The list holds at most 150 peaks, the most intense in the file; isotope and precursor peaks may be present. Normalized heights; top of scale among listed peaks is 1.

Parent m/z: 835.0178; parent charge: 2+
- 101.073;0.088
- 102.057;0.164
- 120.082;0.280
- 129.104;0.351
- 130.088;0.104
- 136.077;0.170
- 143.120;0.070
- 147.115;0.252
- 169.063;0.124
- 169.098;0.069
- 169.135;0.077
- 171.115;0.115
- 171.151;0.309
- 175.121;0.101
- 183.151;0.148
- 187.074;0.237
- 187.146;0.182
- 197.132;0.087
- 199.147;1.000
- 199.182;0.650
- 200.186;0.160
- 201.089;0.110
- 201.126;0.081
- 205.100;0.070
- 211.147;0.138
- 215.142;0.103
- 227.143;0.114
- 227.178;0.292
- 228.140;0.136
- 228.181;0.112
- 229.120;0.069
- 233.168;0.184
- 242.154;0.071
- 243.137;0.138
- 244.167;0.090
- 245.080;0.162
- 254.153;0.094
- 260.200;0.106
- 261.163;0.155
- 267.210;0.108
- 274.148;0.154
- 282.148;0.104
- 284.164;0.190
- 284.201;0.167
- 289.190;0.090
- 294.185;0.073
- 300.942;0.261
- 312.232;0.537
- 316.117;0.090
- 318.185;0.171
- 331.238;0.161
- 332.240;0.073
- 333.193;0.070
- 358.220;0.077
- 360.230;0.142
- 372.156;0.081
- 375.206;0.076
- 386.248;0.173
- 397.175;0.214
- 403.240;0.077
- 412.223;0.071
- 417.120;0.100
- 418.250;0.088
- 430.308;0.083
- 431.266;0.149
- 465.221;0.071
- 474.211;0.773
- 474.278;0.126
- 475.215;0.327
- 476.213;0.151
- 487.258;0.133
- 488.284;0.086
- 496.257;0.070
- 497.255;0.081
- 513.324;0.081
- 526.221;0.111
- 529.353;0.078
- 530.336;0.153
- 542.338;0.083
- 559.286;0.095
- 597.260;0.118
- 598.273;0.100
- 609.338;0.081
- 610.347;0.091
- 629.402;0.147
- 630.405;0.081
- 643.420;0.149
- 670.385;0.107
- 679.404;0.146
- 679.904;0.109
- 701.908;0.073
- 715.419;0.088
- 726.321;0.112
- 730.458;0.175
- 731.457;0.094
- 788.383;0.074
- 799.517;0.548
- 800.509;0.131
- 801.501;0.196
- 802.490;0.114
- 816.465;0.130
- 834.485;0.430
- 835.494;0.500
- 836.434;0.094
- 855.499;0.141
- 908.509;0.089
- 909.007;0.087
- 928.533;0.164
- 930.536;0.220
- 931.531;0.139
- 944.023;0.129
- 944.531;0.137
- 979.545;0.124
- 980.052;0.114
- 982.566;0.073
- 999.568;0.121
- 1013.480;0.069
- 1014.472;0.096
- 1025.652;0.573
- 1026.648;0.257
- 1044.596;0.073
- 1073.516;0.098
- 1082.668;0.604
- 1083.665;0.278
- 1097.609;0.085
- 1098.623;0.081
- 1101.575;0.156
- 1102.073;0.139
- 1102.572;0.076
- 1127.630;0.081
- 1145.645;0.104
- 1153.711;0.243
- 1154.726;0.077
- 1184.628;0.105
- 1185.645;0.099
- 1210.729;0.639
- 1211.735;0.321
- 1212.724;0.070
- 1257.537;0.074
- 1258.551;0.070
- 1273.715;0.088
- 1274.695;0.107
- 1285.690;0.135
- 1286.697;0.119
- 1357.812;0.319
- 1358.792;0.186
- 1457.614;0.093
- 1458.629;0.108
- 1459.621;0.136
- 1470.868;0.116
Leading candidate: VVIFGAGP[Oxidation]IGVLVAAAAK, probability 75%
Measured neutral mass: 1668.021 Da
Peaks accounted for: 147.12 (y1), 289.19 (y3), 360.23 (y4), 431.27 (y5), 530.34 (y6), 643.42 (y7), 799.52 (y9), 1025.65 (y11), 513.32 (y11^2), 1082.67 (y12), 1153.71 (y13), 1210.73 (y14), 1357.81 (y15), 679.40 (y15^2), 199.15 (b2), 312.23 (b3), 129.10 (y1-H2O), 130.09 (y1-NH3), 201.13 (y2-NH3), 171.15 (a2), 242.15 (int. VAA), 284.16 (int. GP[Oxidation]I), 284.20 (int. LVA), 318.19 (int. IFG), 120.08 (Imm-F), 679.90 (y15^2 isotope), 1026.65 (y11 isotope), 1083.67 (y12 isotope), 1211.74 (y14 isotope)

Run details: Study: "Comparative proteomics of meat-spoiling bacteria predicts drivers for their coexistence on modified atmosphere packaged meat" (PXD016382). Digestion: trypsin. Mass spectrometer Q Exactive HF-X, fragmentation HCD.